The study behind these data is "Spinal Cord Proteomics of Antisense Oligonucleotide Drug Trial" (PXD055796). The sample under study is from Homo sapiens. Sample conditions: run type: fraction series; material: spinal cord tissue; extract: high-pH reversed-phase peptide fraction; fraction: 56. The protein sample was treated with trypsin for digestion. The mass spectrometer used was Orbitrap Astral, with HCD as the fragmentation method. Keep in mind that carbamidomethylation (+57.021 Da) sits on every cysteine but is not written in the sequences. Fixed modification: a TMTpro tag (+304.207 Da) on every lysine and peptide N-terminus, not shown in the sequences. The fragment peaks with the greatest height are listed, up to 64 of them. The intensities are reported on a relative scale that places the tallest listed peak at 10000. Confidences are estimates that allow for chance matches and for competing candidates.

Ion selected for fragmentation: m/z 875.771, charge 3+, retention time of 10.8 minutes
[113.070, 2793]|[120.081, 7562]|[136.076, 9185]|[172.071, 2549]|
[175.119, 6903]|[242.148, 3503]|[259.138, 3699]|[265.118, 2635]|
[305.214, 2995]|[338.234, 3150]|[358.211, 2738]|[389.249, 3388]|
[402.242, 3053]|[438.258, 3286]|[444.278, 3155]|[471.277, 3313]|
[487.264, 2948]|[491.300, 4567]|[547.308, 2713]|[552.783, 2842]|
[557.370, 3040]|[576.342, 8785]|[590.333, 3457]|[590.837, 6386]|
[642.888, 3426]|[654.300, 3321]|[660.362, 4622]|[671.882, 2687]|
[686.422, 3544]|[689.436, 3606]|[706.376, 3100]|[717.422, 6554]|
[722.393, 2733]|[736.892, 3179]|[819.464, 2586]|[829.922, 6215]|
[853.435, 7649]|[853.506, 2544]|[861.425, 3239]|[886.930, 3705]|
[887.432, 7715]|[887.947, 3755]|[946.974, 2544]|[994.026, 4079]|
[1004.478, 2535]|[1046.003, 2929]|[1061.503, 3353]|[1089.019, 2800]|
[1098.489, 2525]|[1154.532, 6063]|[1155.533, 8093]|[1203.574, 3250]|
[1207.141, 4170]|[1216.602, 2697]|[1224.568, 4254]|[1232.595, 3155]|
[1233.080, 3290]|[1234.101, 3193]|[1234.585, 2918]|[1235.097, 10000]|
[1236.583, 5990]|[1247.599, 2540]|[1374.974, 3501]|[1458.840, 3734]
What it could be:
  RIEIESFYEGEDFSETLTR 65%
Peak annotations:
  120.081 imm(F)
  136.076 imm(Y)
  175.119 y1
  259.138 y2-NH3
  305.214 cleaved tag
  389.249 y3
  557.370 b2-NH3
  590.333 b7^2
  671.882 b8^2
  686.422 b3-NH3
  706.376 y6
  853.435 y7
  886.930 b12^2
  887.432 b12^2+i
  1154.532 y10
  1155.533 y10+i